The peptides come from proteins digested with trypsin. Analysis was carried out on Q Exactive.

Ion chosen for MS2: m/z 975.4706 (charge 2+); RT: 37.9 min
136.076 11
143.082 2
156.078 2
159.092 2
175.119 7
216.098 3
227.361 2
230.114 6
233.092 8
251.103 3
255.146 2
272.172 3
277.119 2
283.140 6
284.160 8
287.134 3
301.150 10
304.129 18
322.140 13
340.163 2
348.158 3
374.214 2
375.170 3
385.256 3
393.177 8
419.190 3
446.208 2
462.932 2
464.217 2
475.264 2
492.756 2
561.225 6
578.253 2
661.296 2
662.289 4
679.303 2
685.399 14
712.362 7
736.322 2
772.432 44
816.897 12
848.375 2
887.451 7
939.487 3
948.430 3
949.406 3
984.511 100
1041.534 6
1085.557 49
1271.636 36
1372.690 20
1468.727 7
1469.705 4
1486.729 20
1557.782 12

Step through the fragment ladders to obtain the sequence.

Precursor record: m/z 975.4706 | charge 2+ | neutral mass 1948.927 Da.

y series, read from the C-terminus, starting from water plus a proton (19.018):
y1 175.119: +156.101 = R
y3 374.214: +199.095 = possibly A + Q (order not shown)
y4 475.264: +101.050 = T
y6 685.399: +210.135 = possibly L/I + P (order not shown)
y7 772.432: +87.033 = S
y8 887.451: +115.019 = D
y9 984.511: +97.060 = P
y10 1085.557: +101.046 = T
y11 1271.636: +186.079 = W
y12 1372.690: +101.054 = T
y13 1486.729: +114.039 = N
y14 1557.782: +71.053 = A
Difference between MH+ and the last y ion: 392.15 = a gap that this step does not resolve

Take a proton (1.007) as the start and read the b series from the N-terminus:
b2 251.103: +250.096 = possibly S + Y (order not shown)
b3 322.140: +71.037 = A
b4 393.177: +71.037 = A
b5 464.217: +71.040 = A
b6 578.253: +114.036 = N
b7 679.303: +101.050 = T

That gives {250.096}AAANTWTPDS{210.135}T{199.095}R; these steps do not settle the rest.

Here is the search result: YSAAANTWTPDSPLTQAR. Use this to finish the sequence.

- YS: calculated 250.095, observed 250.096
- PL: calculated 210.137, observed 210.135
- QA: calculated 199.096, observed 199.095
Total: 1948.928 Da calculated, 1948.927 Da from the precursor.

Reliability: high
Fragment ions:
175.119  y1
374.214  y3
475.264  y4
685.399  y6
772.432  y7
887.451  y8
984.511  y9
492.756  y9 2+
1085.557  y10
1271.636  y11
1372.690  y12
1486.729  y13
1557.782  y14
251.103  b2
322.140  b3
393.177  b4
464.217  b5
578.253  b6
679.303  b7
1468.727  y13-H2O
1469.705  y13-NH3
233.092  b2-H2O
304.129  b3-H2O
375.170  b4-H2O
446.208  b5-H2O
561.225  b6-NH3
661.296  b7-H2O
948.430  b9-H2O
949.406  b9-NH3
143.082  internal AA
216.098  internal NT
230.114  internal TQ
283.140  internal TQA-H2O
287.134  internal ANT
301.150  internal TQA
136.076  immonium Y
159.092  immonium W